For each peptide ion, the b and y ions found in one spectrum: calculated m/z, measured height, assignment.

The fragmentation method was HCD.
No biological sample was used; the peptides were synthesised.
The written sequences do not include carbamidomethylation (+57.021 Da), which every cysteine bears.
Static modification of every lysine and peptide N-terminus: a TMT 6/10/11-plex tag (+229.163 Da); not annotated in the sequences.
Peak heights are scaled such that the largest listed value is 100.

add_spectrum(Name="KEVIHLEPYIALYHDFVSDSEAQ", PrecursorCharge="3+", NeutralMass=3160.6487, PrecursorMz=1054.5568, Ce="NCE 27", peaks=[(147.076, 26, "y1"), (218.114, 15, "y2"), (533.345, 18, "b5^2"), (589.887, 24, "b6^2"), (636.247, 7, "y6"), (654.408, 100, "b7^2"), (702.934, 4, "b8^2"), (784.466, 13, "b9^2"), (841.008, 22, "b10^2"), (876.527, 20, "b11^2"), (882.384, 5, "y8"), (928.623, 5, "b4"), (933.069, 18, "b12^2"), (1014.600, 17, "b13^2"), (1083.130, 6, "b14^2"), (1134.470, 6, "y10"), (1140.643, 14, "b15^2"), (1214.177, 10, "b16^2"), (1263.712, 21, "b17^2"), (1297.533, 7, "y11"), (1364.741, 7, "b19^2"), (1472.778, 8, "b21^2")])

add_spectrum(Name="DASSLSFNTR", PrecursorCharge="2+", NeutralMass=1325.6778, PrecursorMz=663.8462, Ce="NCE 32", peaks=[(175.119, 46, "y1"), (276.167, 11, "y2"), (345.197, 61, "b1"), (390.210, 9, "y3"), (416.234, 24, "b2"), (537.278, 7, "y4"), (590.298, 43, "b4"), (624.310, 20, "y5"), (703.382, 54, "b5"), (737.394, 13, "y6"), (790.414, 80, "b6"), (824.426, 20, "y7"), (911.458, 39, "y8"), (937.483, 33, "b7"), (982.495, 100, "y9"), (1051.526, 37, "b8"), (1152.573, 26, "b9")])

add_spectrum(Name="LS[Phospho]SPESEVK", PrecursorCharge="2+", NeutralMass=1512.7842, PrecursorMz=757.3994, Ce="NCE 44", peaks=[(343.254, 63, "b1"), (376.276, 100, "y1"), (475.344, 38, "y2"), (510.253, 2, "b2"), (604.387, 10, "y3"), (691.419, 18, "y4"), (820.461, 3, "y5"), (917.514, 15, "y6"), (1004.546, 3, "y7")])

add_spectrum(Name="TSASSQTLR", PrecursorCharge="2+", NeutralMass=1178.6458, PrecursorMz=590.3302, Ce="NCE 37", peaks=[(175.119, 100, "y1"), (331.218, 20, "b1"), (418.250, 17, "b2"), (489.287, 23, "b3"), (576.319, 35, "b4"), (604.341, 9, "y5"), (663.351, 35, "b5"), (691.373, 13, "y6"), (762.410, 19, "y7"), (791.410, 54, "b6"), (849.442, 60, "y8"), (892.457, 56, "b7")])

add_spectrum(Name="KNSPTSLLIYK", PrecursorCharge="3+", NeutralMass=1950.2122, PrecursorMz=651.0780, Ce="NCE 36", peaks=[(294.218, 1, "b1^2"), (351.239, 4, "b2^2"), (376.276, 18, "y1"), (394.755, 13, "b3^2"), (493.805, 13, "b5^2"), (537.321, 43, "b6^2"), (539.339, 44, "y2"), (593.863, 48, "b7^2"), (650.405, 100, "b8^2"), (652.423, 35, "y3"), (701.471, 2, "b2"), (706.948, 13, "b9^2"), (765.507, 21, "y4"), (788.503, 4, "b3"), (878.591, 4, "y5"), (965.623, 6, "y6"), (986.604, 1, "b5"), (1066.671, 2, "y7"), (1073.635, 3, "b6"), (1163.724, 4, "y8"), (1186.720, 4, "b7"), (1299.804, 4, "b8"), (1364.799, 1, "y10"), (1412.888, 2, "b9")])

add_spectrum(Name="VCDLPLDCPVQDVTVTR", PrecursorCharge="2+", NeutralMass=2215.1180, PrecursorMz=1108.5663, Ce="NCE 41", peaks=[(175.119, 26, "y1"), (276.167, 7, "y2"), (329.239, 27, "b1"), (375.235, 5, "y3"), (476.283, 5, "y4"), (489.269, 14, "b2"), (575.351, 26, "y5"), (604.296, 100, "b3"), (690.378, 5, "y6"), (717.380, 23, "b4"), (814.433, 3, "b5"), (818.437, 1, "y7"), (917.505, 1, "y8"), (927.517, 2, "b6"), (1014.558, 5, "y9"), (1042.544, 10, "b7"), (1174.589, 11, "y10"), (1202.575, 2, "b8"), (1289.615, 1, "y11"), (1499.752, 1, "y13")])

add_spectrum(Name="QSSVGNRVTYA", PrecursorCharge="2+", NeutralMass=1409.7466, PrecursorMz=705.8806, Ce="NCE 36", peaks=[(253.118, 35, "y2"), (354.166, 9, "y3"), (358.229, 82, "b1"), (445.261, 30, "b2"), (479.767, 100, "b7^2"), (529.301, 14, "b8^2"), (532.293, 53, "b3"), (579.825, 37, "b9^2"), (609.336, 7, "y5"), (631.361, 72, "b4"), (661.357, 40, "b10^2"), (688.383, 39, "b5"), (780.400, 33, "y7"), (802.426, 30, "b6"), (879.468, 14, "y8"), (966.500, 28, "y9"), (1053.532, 95, "y10")])

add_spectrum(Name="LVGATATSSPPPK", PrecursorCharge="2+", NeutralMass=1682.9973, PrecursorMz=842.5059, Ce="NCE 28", peaks=[(343.254, 38, "b1"), (376.276, 11, "y1"), (442.323, 20, "b2"), (473.328, 12, "y2"), (499.344, 8, "b3"), (570.381, 36, "y3"), (667.434, 100, "y4"), (671.429, 12, "b5"), (742.466, 18, "b6"), (754.466, 15, "y5"), (841.498, 12, "y6"), (930.546, 13, "b8"), (942.546, 18, "y7"), (1013.583, 5, "y8"), (1017.578, 42, "b9"), (1114.631, 8, "y9"), (1185.668, 4, "y10"), (1242.689, 14, "y11"), (1341.758, 10, "y12")])

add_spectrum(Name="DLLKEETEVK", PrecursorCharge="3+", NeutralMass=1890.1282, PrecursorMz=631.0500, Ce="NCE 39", peaks=[(345.197, 100, "b1"), (376.276, 91, "y1"), (458.281, 34, "b2"), (464.815, 20, "b4^2"), (475.344, 35, "y2"), (529.337, 26, "b5^2"), (571.365, 25, "b3"), (593.858, 25, "b6^2"), (604.387, 13, "y3"), (644.382, 13, "b7^2"), (660.892, 12, "y7^2"), (705.434, 29, "y4"), (708.903, 42, "b8^2"), (717.434, 13, "y8^2"), (758.437, 18, "b9^2"), (773.976, 27, "y9^2"), (834.477, 18, "y5"), (963.520, 20, "y6")])

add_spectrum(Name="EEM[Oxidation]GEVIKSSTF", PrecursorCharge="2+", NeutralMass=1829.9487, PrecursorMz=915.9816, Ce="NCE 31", peaks=[(359.213, 64, "b1"), (488.255, 69, "b2"), (635.291, 14, "b3"), (695.886, 75, "b8^2"), (739.402, 42, "b9^2"), (782.918, 39, "b10^2"), (798.456, 100, "y5"), (821.355, 25, "b5"), (833.442, 44, "b11^2"), (911.540, 61, "y6"), (920.423, 31, "b6"), (1010.608, 50, "y7"), (1033.507, 33, "b7"), (1139.651, 28, "y8"), (1196.672, 67, "y9"), (1343.708, 25, "y10"), (1472.750, 22, "y11")])

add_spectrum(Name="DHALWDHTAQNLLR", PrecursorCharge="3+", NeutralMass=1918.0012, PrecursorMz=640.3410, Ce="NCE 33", peaks=[(175.119, 60, "y1"), (241.632, 23, "b2^2"), (277.150, 45, "b3^2"), (288.203, 10, "y2"), (333.692, 20, "b4^2"), (345.197, 65, "b1"), (401.287, 5, "y3"), (426.732, 5, "b5^2"), (476.770, 47, "y8^2"), (482.256, 37, "b2"), (484.245, 62, "b6^2"), (515.330, 16, "y4"), (534.283, 9, "y9^2"), (552.775, 48, "b7^2"), (553.293, 100, "b3"), (603.299, 23, "b8^2"), (627.323, 16, "y10^2"), (638.817, 16, "b9^2"), (666.377, 79, "b4"), (683.865, 5, "y11^2"), (702.847, 10, "b10^2"), (714.426, 90, "y6"), (759.868, 15, "b11^2"), (815.473, 100, "y7"), (852.457, 16, "b5"), (872.952, 8, "b13^2"), (952.532, 34, "y8"), (967.484, 71, "b6"), (1067.559, 21, "y9"), (1253.639, 8, "y10")])

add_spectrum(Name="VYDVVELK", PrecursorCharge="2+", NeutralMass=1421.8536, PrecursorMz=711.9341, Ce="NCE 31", peaks=[(329.239, 56, "b1"), (376.276, 33, "y1"), (489.360, 38, "y2"), (492.302, 23, "b2"), (607.329, 100, "b3"), (618.402, 25, "y3"), (706.397, 43, "b4"), (717.471, 37, "y4"), (805.466, 36, "b5"), (816.539, 61, "y5"), (931.566, 35, "y6"), (934.508, 42, "b6"), (1047.592, 23, "b7"), (1094.630, 66, "y7")])

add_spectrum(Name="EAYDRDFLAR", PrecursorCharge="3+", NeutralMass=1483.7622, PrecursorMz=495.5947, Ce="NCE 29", peaks=[(175.119, 41, "y1"), (246.156, 10, "y2"), (359.213, 5, "b1"), (359.240, 9, "y3"), (389.222, 100, "y6^2"), (430.250, 22, "b2"), (432.724, 21, "b5^2"), (446.735, 3, "y7^2"), (490.238, 57, "b6^2"), (506.309, 35, "y4"), (528.267, 1, "y8^2"), (563.772, 50, "b7^2"), (593.313, 16, "b3"), (620.314, 60, "b8^2"), (621.336, 30, "y5"), (655.833, 85, "b9^2"), (708.340, 48, "b4")])

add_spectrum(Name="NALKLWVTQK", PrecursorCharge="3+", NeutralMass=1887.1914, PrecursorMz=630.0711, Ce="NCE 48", peaks=[(344.213, 96, "b1"), (376.276, 73, "y1"), (415.250, 100, "b2"), (443.300, 69, "b4^2"), (499.842, 34, "b5^2"), (504.334, 31, "y2"), (528.334, 59, "b3"), (592.881, 18, "b6^2"), (605.382, 51, "y3"), (642.416, 5, "b7^2"), (692.939, 2, "b8^2"), (704.450, 19, "y4"), (737.482, 2, "y8^2"), (885.592, 12, "b4"), (890.530, 11, "y5"), (998.676, 5, "b5"), (1003.614, 7, "y6"), (1184.756, 2, "b6")])